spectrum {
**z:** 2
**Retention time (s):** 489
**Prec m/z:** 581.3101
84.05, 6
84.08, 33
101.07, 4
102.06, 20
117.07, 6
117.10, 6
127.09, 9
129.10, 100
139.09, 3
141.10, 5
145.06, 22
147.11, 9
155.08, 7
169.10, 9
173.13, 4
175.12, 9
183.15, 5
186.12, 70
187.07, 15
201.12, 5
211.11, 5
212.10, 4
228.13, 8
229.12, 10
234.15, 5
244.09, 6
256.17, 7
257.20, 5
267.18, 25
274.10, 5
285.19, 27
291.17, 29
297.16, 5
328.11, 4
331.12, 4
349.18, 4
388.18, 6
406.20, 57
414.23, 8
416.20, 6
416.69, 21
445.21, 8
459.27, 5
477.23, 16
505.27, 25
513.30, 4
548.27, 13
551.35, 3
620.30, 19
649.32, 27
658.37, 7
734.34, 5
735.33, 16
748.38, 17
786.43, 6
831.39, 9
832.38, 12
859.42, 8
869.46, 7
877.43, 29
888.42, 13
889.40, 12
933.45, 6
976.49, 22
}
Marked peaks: 147.11 y1 | 234.15 y2 | 291.17 y3 | 406.20 y4 | 477.23 y5 | 548.27 y6 | 649.32 y7 | 748.38 y8 | 877.43 y9 | 976.49 y10 | 186.12 b2 | 285.19 b3 | 414.23 b4 | 513.30 b5 | 129.10 y1-H2O | 388.18 y4-H2O | 859.42 y9-H2O | 169.10 b2-NH3 | 267.18 b3-H2O | 257.20 a3 | 117.07 int GS-CO | 145.06 int GS | 173.13 int VT-CO | 187.07 int AD | 201.12 int VT | 211.11 int VE-H2O | 229.12 int VE | 244.09 int ADG | 331.12 int ADGS | 84.05 immonium E-H2O | 84.08 immonium K-NH3 | 102.06 immonium E
Candidates: {"GKVEVTAADGSK": "very high"}
Matched intensity: 70%
Bond coverage: 10 of 11
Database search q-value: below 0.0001
Source protein: Dihydrolipoyl dehydrogenase (lpdA, Q1D4M9)
Residues: 121-132
Observed mass: 1160.606 Da
Further peaks fit a co-eluting peptide: VQM[+15.9949]QAQGQVR [z=2] - 175.12 y1 | 228.13 b2 | 459.27 y4 | 658.37 y6 | 786.43 y7 | 933.45 y8

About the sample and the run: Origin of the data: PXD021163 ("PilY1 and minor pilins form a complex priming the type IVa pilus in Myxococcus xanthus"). Biological source: Myxococcus xanthus DK 1622. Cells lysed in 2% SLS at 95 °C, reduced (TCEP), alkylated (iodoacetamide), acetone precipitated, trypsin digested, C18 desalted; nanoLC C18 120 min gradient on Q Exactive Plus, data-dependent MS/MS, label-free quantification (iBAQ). Conditions of this sample: strain: DK1622 derivative. The enzyme used for digestion was trypsin.